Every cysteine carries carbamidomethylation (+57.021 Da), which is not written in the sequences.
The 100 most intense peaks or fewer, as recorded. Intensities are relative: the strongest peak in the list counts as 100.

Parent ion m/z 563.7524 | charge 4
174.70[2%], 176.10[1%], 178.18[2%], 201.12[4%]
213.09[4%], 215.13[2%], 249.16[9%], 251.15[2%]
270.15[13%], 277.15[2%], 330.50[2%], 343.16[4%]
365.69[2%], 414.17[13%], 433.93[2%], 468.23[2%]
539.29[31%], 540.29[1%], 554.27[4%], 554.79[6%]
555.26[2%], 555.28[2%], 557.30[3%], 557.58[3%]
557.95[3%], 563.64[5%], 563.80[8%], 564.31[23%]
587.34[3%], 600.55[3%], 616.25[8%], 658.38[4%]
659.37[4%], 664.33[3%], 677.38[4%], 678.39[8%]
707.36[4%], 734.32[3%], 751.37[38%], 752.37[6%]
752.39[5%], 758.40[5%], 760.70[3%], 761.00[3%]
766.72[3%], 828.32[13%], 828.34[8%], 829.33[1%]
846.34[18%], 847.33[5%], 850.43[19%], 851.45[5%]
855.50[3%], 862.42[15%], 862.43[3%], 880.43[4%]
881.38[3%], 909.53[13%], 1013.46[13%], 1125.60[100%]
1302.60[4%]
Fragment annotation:
539.29  y5
270.15  y5^2
751.37  y7 +PD
846.34  b7
616.25  b5-H2O
828.32  b7-H2O
343.16  int NDI
829.33  b7-H2O isotope
Candidate: EFHYGPDPSNDIEPDPHTGK, tentative

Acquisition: Species: Drosophila melanogaster. The digest was prepared with trypsin. Instrument used: Orbitrap Fusion Lumos.